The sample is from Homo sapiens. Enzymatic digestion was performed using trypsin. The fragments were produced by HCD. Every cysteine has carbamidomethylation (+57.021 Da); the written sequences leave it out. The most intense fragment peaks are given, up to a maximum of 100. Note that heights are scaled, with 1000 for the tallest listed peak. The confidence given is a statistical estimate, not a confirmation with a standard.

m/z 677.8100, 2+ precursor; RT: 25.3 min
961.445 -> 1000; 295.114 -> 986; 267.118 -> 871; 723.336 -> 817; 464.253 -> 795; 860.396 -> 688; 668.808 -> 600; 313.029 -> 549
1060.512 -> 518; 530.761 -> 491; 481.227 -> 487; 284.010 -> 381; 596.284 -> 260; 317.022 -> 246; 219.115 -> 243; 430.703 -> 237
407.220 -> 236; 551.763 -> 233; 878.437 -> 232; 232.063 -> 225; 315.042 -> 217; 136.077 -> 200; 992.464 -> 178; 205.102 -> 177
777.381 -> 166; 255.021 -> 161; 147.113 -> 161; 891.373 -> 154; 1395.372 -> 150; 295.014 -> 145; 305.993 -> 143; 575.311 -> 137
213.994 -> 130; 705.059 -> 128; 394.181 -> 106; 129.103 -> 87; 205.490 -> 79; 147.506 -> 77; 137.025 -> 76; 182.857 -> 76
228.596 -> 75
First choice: YMVTHSGDGPYK - 90%
Modified residues: none
Elemental formula: C60H87N15O19S
Error: +2.3 ppm
Explained intensity: 65%
Bond coverage: 7 of 11
Source protein: Zinc finger protein 491 (ZNF491, Q8N8L2)
Location: 121-132
Organism: Homo sapiens
Identified fragments:
y1 147.113
y4 464.253
y7 723.336
y8 860.396
y8^2 430.703
y9 961.445
y9^2 481.227
y10 1060.512
y10^2 530.761
y11^2 596.284
b2 295.114
b3 394.181
b8 891.373
y1-H2O 129.103
a2 267.118
p-H2O^2 668.808
immonium Y 136.077